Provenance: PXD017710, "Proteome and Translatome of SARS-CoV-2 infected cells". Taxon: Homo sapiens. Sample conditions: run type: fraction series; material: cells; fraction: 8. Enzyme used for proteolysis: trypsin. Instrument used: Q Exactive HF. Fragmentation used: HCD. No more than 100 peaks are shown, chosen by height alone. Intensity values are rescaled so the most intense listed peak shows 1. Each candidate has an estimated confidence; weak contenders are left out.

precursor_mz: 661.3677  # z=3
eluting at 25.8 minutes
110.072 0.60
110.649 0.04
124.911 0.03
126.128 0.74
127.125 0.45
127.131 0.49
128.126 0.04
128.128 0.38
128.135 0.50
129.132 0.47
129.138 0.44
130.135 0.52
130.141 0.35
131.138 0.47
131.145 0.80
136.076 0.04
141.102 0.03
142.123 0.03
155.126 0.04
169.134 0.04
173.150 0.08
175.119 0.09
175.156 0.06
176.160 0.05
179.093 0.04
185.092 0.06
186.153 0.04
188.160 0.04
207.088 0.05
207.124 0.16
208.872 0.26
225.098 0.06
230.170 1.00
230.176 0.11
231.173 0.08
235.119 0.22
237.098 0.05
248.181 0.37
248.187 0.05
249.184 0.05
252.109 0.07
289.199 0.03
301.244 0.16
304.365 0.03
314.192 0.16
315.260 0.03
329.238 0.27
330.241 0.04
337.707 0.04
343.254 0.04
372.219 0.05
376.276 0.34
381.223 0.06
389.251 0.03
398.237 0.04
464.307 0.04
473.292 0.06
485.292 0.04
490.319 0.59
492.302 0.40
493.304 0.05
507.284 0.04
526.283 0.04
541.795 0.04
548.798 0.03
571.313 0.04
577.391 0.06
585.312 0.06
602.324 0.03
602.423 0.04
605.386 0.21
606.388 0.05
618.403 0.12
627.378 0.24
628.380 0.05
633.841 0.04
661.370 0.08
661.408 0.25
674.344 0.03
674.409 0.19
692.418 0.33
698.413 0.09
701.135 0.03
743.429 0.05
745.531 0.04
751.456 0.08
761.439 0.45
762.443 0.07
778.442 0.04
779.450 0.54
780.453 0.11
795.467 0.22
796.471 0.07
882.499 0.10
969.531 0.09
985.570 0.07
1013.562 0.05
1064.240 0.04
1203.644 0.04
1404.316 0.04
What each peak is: 230.170 cleaved tag, 131.145 reporter ion, 126.128 reporter ion, 110.072 Imm-H, 490.319 y2, 779.450 b5, 130.135 reporter ion, 128.135 reporter ion, 127.131 reporter ion, 131.138 reporter ion, 129.132 reporter ion, 761.439 b5-H2O, 127.125 reporter ion, 129.138 reporter ion, 492.302 b2, 128.128 reporter ion, 130.141 reporter ion, 376.276 y1, 692.418 b4, 329.238 b1, 627.378 y3, 235.119 internal-PH, 795.467 y5, 605.386 b3, 674.409 b4-H2O, 301.244 a1, 314.192 y3²⁺, 207.124 internal-PH-CO, 780.453 b5 iso1, 882.499 y6, 698.413 y4, 969.531 y7, 231.173 cleaved tag iso1, 661.370 precursor³⁺, 751.456 a5, 762.443 b5-H2O iso1, 796.471 y5 iso1, 252.109 internal-HN, 985.570 a7, 185.092 internal-SP, 225.098 internal-HS, 473.292 y2-NH3, 577.391 a3, 585.312 b9-H2O²⁺, 207.088 internal-HS-H2O, 606.388 b3 iso1, 628.380 y3 iso1, 1013.562 b7, 493.304 b2 iso1, 541.795 b8-H2O²⁺, 136.076 Imm-Y, 778.442 y5-NH3, 464.307 a2, 507.284 b7²⁺, 1203.644 y9, 128.126 reporter ion, 330.241 b1 iso1, 398.237 y5²⁺, 633.841 b10-H2O²⁺, 602.324 y9²⁺
Possible peptides:
- (tmt)-VYISSPHSSPAHNK(tmt) (near certain, 99%)
PTMs: a TMT 6/10/11-plex tag on the N-terminus and a TMT 6/10/11-plex tag on K14; Elemental formula: C83[13C]8H142N22[15N]2O25; Mass error: +1.3 ppm; Cleavages seen: 12 of 13; Protein: WD repeat-containing protein 11 (WDR11, Q9BZH6); Position in protein: 201-214; Order not shown by the fragments: P6-H7